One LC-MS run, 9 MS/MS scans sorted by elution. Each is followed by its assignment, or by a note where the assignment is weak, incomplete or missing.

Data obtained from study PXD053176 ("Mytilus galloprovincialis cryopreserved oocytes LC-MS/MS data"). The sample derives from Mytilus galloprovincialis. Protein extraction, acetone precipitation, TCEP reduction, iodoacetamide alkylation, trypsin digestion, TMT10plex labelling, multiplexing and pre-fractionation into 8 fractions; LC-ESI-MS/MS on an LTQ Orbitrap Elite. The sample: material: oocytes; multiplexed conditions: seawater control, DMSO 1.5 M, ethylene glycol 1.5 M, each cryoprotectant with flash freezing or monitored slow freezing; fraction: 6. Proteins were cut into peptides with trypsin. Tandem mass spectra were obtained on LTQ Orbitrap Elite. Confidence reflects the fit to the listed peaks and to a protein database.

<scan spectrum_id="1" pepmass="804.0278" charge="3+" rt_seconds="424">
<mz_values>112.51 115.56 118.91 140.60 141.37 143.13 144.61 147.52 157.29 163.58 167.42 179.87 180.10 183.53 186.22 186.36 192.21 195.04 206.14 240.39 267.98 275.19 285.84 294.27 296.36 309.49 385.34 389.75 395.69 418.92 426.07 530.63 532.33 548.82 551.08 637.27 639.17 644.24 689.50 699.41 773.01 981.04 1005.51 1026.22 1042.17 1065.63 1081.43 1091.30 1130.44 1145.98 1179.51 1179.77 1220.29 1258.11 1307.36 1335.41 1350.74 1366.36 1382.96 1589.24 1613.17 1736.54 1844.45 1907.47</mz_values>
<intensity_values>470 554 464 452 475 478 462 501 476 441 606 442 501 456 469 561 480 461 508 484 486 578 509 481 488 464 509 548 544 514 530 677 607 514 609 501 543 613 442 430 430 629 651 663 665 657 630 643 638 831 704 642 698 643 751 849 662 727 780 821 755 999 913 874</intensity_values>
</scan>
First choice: no confident match

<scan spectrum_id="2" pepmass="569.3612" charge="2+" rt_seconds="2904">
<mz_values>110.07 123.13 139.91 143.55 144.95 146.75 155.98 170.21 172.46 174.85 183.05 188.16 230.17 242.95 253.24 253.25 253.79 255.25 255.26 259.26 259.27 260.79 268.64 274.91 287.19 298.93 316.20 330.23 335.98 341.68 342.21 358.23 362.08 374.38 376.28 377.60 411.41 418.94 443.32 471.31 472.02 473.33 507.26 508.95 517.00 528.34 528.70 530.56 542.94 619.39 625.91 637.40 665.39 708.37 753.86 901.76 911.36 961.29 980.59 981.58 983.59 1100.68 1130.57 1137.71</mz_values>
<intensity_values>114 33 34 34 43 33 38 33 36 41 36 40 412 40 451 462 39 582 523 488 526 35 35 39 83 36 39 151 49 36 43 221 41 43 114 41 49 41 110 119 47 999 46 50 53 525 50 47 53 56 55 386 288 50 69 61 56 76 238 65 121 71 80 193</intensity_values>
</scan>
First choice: (tmt)-GALGHPK(tmt) (confidence 65%)
Fragment matches: 376.28 -> y1 +K(tmt) | 473.33 -> y2 +P | 287.19 -> b1 +(tmt)-G | 358.23 -> b2 +A | 471.31 -> b3 +L | 528.34 -> b4 +G | 665.39 -> b5 +H | 330.23 -> a2 | 443.32 -> a3 | 637.40 -> a5 | 1137.71 -> p | 110.07 -> immonium H | 230.17 -> cleaved tag

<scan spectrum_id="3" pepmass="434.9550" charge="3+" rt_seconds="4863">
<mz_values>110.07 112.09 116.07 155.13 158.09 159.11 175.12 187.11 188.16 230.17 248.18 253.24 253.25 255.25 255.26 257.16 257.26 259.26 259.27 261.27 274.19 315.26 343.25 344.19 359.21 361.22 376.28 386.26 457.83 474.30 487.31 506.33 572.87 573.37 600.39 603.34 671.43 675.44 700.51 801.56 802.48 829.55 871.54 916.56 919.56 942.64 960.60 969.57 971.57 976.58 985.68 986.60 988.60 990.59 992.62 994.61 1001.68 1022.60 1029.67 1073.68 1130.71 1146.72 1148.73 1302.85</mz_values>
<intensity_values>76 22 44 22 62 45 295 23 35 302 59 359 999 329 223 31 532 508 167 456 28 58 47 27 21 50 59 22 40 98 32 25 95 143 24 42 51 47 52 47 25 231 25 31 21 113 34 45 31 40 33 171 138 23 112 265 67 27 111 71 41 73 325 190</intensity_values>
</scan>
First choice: (tmt)-IK(tmt)EISVR (confidence 95%)
Molecular formula: C53[13C]8H109N13[15N]2O15
Theoretical neutral mass: 1301.8437 Da
Matched intensity: 25%
Organism: Mytilus galloprovincialis
Fragment matches: 175.12 -> y1 +R | 274.19 -> y2 +V | 361.22 -> y3 +S | 474.30 -> y4 +I | 603.34 -> y5 +E | 960.60 -> y6 +K(tmt) | 343.25 -> b1 +(tmt)-I | 700.51 -> b2 +K(tmt) | 829.55 -> b3 +E | 942.64 -> b4 +I | 1029.67 -> b5 +S | 158.09 -> y1-NH3 | 257.16 -> y2-NH3 | 344.19 -> y3-NH3 | 506.33 -> b5-H2O^2 | 315.26 -> a1 | 801.56 -> a3 | 1001.68 -> a5 | 1302.85 -> p | 112.09 -> immonium R-NH3 | 230.17 -> cleaved tag

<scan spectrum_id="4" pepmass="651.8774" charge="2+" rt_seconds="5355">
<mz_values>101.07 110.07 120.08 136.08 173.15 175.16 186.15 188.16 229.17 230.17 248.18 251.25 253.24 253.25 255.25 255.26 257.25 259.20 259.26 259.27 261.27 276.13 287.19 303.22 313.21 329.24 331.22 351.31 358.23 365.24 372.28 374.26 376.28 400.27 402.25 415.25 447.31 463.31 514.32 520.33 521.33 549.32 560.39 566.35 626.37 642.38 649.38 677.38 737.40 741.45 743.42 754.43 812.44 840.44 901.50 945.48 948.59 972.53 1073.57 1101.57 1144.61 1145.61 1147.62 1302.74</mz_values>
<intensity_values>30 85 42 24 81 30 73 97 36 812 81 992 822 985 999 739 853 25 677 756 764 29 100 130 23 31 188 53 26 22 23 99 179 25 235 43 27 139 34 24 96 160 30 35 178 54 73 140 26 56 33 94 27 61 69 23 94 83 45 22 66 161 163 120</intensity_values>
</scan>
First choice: (tmt)-TAFQYSK(tmt) (confidence 95%)
Molecular formula: C55[13C]8H97N11[15N]2O16
Theoretical neutral mass: 1301.7385 Da
Matched intensity: 24%
Organism: Mytilus galloprovincialis
Fragment matches: 376.28 -> y1 +K(tmt) | 463.31 -> y2 +S | 626.37 -> y3 +Y | 754.43 -> y4 +Q | 901.50 -> y5 +F | 972.53 -> y6 +A | 331.22 -> b1 +(tmt)-T | 402.25 -> b2 +A | 549.32 -> b3 +F | 677.38 -> b4 +Q | 840.44 -> b5 +Y | 737.40 -> y4-NH3 | 303.22 -> a1 | 374.26 -> a2 | 521.33 -> a3 | 649.38 -> a4 | 1302.74 -> p | 101.07 -> immonium Q | 120.08 -> immonium F | 136.08 -> immonium Y | 230.17 -> cleaved tag
Looks chimeric with: (tmt)-GQVQVLAK(tmt), 2+, precursor 650.92. Ions: 415.25 -> b2 | 447.31 -> y2 | 514.32 -> b3 | 560.39 -> y3 | 642.38 -> b4 | 741.45 -> b5

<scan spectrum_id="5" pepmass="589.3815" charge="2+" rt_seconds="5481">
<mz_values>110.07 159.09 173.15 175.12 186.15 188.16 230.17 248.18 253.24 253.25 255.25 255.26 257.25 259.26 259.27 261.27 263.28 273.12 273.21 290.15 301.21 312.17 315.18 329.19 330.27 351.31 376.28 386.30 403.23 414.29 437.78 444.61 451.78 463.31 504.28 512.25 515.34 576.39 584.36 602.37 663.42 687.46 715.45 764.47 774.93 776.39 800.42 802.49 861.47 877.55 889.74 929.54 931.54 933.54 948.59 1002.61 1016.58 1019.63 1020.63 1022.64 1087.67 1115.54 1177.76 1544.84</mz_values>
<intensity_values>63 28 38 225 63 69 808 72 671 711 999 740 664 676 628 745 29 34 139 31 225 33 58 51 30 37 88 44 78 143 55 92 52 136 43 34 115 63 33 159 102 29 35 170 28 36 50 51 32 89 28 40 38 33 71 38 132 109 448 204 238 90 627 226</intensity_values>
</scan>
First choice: (tmt)-ALTSISK(tmt) (confidence 90%)
Molecular formula: C47[13C]8H98N10[15N]2O15
Theoretical neutral mass: 1176.7484 Da
Matched intensity: 26%
Fragment matches: 376.28 -> y1 +K(tmt) | 463.31 -> y2 +S | 576.39 -> y3 +I | 663.42 -> y4 +S | 764.47 -> y5 +T | 877.55 -> y6 +L | 301.21 -> b1 +(tmt)-A | 414.29 -> b2 +L | 515.34 -> b3 +T | 602.37 -> b4 +S | 715.45 -> b5 +I | 802.49 -> b6 +S | 584.36 -> b4-H2O | 273.21 -> a1 | 386.30 -> a2 | 687.46 -> a5 | 1177.76 -> p | 230.17 -> cleaved tag

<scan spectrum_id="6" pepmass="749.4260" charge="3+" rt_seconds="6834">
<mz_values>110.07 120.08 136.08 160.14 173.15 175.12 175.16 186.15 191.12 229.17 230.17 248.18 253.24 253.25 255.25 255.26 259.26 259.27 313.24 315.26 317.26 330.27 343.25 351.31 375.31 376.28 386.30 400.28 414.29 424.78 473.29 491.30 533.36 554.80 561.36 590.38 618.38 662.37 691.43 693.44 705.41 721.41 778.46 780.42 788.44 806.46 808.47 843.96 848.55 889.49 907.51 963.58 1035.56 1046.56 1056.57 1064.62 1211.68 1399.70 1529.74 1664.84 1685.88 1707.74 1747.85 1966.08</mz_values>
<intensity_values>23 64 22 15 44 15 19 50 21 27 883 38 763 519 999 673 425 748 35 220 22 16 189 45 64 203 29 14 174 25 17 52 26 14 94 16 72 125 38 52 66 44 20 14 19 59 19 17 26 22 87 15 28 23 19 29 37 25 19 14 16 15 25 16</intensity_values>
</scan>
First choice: no confident match

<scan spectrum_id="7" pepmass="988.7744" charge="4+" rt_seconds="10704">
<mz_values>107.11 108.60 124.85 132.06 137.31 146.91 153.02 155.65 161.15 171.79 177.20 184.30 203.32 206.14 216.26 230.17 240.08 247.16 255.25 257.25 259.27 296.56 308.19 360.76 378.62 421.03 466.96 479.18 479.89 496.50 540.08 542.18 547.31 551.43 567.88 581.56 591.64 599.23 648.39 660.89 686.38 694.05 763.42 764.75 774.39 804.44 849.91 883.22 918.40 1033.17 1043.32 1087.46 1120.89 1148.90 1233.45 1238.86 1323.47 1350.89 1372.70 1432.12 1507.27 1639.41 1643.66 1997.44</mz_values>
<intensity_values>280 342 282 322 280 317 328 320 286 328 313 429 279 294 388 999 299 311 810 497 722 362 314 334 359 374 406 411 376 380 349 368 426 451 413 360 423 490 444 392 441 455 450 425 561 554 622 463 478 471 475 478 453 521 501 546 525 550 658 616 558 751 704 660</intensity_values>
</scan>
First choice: (tmt)-GIAAFDLDANTNK(tmt)DINFGIMPGDGGILDGSQK(tmt) (confidence 60%)
Fragment matches: 648.39 -> y4 | 763.42 -> y5 +D | 1372.70 -> y12 | 804.44 -> b6 | 230.17 -> cleaved tag

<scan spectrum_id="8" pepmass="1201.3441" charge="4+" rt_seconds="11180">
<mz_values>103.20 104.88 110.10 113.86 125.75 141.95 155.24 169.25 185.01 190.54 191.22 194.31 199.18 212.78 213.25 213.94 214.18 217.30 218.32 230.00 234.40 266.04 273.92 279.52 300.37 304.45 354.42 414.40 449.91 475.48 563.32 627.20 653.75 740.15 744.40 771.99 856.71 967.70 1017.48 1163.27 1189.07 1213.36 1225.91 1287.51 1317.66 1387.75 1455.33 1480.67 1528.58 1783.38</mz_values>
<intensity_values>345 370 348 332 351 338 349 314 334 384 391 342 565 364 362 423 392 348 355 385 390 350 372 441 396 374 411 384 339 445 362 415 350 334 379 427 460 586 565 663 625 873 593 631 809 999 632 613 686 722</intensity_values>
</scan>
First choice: unidentified

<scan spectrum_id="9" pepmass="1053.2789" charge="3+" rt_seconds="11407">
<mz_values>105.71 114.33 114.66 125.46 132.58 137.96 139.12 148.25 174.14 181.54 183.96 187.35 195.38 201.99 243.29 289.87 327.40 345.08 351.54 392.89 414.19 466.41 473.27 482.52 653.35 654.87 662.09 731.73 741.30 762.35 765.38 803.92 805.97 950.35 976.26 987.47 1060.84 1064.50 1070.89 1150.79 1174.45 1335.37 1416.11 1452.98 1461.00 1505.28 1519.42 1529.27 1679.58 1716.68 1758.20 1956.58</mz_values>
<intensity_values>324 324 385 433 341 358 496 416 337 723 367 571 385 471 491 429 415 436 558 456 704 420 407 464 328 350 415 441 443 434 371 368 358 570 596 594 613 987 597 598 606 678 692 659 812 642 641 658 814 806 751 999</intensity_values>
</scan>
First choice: no reliable match